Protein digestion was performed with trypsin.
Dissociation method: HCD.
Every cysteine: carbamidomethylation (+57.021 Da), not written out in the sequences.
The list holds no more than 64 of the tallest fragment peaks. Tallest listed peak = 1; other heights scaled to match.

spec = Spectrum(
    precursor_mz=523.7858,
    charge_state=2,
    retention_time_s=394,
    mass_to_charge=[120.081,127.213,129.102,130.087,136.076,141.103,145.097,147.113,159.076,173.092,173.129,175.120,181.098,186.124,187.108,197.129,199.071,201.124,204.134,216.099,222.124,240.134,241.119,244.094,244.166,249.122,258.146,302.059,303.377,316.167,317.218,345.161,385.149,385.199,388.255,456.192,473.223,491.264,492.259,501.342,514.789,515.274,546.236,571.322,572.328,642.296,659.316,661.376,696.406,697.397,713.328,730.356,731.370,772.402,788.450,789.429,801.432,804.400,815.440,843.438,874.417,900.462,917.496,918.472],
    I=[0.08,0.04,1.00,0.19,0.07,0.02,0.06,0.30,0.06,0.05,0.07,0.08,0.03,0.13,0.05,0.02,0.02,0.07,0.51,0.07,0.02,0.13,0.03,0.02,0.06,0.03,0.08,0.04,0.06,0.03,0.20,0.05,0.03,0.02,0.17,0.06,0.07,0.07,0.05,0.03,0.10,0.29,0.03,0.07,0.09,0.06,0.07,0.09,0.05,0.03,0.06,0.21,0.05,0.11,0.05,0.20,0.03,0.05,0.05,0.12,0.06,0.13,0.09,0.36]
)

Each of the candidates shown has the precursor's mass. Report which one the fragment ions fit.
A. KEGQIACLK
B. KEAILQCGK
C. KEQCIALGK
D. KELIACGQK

C, namely KEQCIALGK. For the b and y ions, the match counts are 6 for A, 7 for B, 14 for C and 6 for D.

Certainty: almost certain
Peak annotations: y(1)-18 = 129.102, y(1)-17 = 130.087, y(1) = 147.113, y(2)-18 = 186.124, y(2)-17 = 187.108, y(2) = 204.134, b(2)-18 = 240.134, b(2)-17 = 241.119, b(2) = 258.146, y(3) = 317.218, internal CIA = 345.161, y(4) = 388.255, y(5) = 501.342, p-17^2 = 515.274, b(4) = 546.236, b(5)-17 = 642.296, b(5) = 659.316, y(6) = 661.376, b(6)-17 = 713.328, b(6) = 730.356, y(7)-17 = 772.402, y(7) = 789.429, a(7) = 815.440, b(7) = 843.438, b(8) = 900.462, y(8) = 918.472